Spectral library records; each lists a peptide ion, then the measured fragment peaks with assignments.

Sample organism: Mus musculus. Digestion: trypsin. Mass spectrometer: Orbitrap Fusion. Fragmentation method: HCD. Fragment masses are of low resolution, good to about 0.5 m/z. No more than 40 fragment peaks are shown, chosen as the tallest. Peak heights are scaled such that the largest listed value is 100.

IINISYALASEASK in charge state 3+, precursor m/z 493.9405
129.11;18 [y1-H2O],
136.07;56 [Y immonium],
157.19;20,
159.09;12,
185.11;12,
199.21;41 [a2],
200.18;38,
201.12;16,
203.13;17,
227.17;17 [b2],
228.16;25,
234.13;29 [y2],
305.22;27 [y3],
315.28;10,
322.13;9,
341.26;33 [b3],
342.20;8,
346.16;12,
410.25;15,
434.27;15 [y4],
435.20;11,
454.33;13 [b4],
460.26;10,
521.28;68 [y5],
522.29;21 [y5+i],
523.38;17,
574.31;16 [y6-H2O],
592.32;100 [y6],
593.31;35 [y6+i],
645.35;10,
662.32;13,
686.40;13 [b6-H2O],
687.41;13 [b6-NH3 or y7-H2O],
705.39;49 [y7],
706.42;22 [y7+i],
758.45;11 [y8-H2O or b7-NH3],
775.50;18 [b7],
776.46;26 [y8],
777.43;10 [y8+i],
1026.55;15 [y10]
Conf.: 99%

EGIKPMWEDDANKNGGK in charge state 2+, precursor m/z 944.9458
129.11;49 [y1-H2O],
130.12;4,
187.10;9 [b2],
261.16;4 [y3],
300.15;5 [b3],
375.11;5 [y4],
596.69;5,
618.35;4,
661.31;5,
669.73;9,
672.69;7,
721.40;8,
731.22;12 [y13²⁺],
733.17;6,
790.67;7,
795.64;18 [y14²⁺],
798.26;10,
814.76;8,
843.06;9 [y15-H2O²⁺],
871.83;7,
880.50;14 [y16²⁺],
881.40;7,
893.52;7,
912.79;23,
927.53;17,
936.24;100 [precursor-H2O²⁺],
937.22;18,
1031.06;5,
1047.43;8 [y10],
1071.75;5,
1075.28;5,
1087.62;4,
1094.41;6,
1112.28;4,
1183.91;11,
1184.60;5 [b10-NH3],
1202.58;5,
1233.56;6 [y11],
1461.68;20 [y13],
1462.69;10 [y13+i]
Conf.: 99%